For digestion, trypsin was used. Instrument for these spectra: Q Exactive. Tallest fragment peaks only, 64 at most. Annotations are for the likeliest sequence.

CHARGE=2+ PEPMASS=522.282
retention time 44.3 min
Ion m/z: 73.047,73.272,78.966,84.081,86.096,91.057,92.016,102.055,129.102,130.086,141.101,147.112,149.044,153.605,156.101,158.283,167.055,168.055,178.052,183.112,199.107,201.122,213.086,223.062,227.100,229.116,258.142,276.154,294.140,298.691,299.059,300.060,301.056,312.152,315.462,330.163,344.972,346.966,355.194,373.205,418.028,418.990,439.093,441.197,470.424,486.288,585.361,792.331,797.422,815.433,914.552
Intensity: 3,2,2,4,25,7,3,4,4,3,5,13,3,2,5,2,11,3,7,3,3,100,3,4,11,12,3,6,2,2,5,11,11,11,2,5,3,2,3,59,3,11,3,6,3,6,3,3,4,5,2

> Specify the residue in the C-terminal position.
The residue is lysine (K).

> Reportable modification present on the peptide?
Negative.

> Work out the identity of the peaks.
Imm-K-NH3: 84.081
Imm-L/I: 86.096
Imm-E: 102.055
y1-H2O: 129.102
y1-NH3: 130.086
y1: 147.112
int PE-CO: 199.107
a2: 201.122
int PE: 227.100
b2: 229.116
y2-H2O: 258.142
y2: 276.154
a3: 330.163
y3-H2O: 355.194
y3: 373.205
b4-H2O: 441.197
y4: 486.288
y5: 585.361

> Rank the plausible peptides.
DIETVIPEK, probable